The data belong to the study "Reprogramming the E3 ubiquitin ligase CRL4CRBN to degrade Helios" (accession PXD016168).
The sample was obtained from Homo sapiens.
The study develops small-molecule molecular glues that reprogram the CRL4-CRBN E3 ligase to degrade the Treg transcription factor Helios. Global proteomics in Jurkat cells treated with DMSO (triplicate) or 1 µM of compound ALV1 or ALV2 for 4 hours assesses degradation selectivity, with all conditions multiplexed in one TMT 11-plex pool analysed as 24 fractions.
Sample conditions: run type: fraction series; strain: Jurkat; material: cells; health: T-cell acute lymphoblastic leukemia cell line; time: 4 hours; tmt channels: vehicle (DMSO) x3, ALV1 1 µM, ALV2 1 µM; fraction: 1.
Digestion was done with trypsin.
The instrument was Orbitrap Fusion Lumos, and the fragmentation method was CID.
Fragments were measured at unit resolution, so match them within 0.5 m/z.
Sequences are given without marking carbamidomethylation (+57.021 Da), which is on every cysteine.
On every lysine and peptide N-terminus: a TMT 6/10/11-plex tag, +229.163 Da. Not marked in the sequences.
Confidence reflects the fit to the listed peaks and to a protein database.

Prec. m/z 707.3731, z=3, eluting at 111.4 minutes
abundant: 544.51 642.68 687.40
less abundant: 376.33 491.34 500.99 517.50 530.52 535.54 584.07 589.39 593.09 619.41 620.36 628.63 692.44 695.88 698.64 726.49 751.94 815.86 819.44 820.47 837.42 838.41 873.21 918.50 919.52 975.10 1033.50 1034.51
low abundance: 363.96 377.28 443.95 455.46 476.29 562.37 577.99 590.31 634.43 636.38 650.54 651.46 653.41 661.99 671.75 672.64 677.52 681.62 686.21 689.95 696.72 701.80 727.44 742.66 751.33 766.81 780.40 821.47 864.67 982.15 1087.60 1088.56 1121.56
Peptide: FVIHCNSPVW[Dioxidation]GADK - 0.90
PTMs: dioxidation on W10 | Calculated mass: 2119.0926 Da | Precursor error: +2.3 ppm | Matched intensity: 58% | From protein: Core histone macro-H2A.1 (MACROH2A1, O75367) | Protein positions: 269-282 | Neutral mass: 2119.097 Da | Residues whose order the peaks leave open: none
Ion assignments: {"642.68": "b9(2+)", "544.51": "b7(2+)", "535.54": "b7-18(2+)", "619.41": "y4", "517.50": "y7(2+)", "819.44": "y5-18", "584.07": "b8-18(2+)", "500.99": "b6(2+)", "1033.50": "y7", "837.42": "y5", "376.33": "y1", "873.21": "b13(2+)", "593.09": "b8(2+)", "620.36": "y4 13C", "815.86": "b12(2+)", "491.34": "y2", "838.41": "y5 13C", "918.50": "y6-18", "726.49": "b4", "589.39": "b3", "562.37": "y3", "1087.60": "b7", "443.95": "b5(2+)", "751.33": "b10(2+)", "377.28": "b1", "476.29": "b2", "363.96": "b4(2+)"}